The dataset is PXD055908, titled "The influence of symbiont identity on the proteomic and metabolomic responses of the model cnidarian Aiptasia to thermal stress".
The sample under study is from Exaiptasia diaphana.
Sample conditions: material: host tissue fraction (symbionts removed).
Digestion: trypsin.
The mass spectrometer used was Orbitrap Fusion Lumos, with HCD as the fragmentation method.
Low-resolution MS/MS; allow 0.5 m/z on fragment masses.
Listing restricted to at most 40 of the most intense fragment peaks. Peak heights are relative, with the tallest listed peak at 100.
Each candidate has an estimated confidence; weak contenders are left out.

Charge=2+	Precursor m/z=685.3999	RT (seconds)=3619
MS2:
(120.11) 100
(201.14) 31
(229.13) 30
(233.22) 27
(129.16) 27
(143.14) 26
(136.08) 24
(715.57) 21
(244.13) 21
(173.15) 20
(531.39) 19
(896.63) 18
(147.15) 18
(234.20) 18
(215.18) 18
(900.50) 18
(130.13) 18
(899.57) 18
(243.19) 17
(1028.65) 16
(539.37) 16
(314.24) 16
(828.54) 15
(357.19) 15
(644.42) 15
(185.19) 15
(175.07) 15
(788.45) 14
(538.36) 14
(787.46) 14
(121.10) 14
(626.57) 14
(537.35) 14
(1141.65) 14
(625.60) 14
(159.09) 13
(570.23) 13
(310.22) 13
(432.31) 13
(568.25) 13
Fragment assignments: 147.15 -> y1 +K, 432.31 -> y4 +GEV, 531.39 -> y5 +V, 644.42 -> y6 +I, 715.57 -> y7 +A, 828.54 -> y8 +I, 899.57 -> y9 +A, 1028.65 -> y10 +E, 1141.65 -> y11 +I, 229.13 -> b2 +VE, 129.16 -> y1-H2O, 357.19 -> y3-H2O, 201.14 -> a2, 314.24 -> a3
Ranked matches: {"VEIEAIAIVGEVK": "firm, 99%"}
Modifications: none
Monoisotopic mass: 1368.7864 Da
Error: -0.9 ppm
Intensity explained: 34%
Cleavages seen: 9 of 12
Protein match: Uncharacterized protein (A0A913WT82)
Location: 128-140
Taxon: Exaiptasia diaphana
Observed mass: 1368.785 Da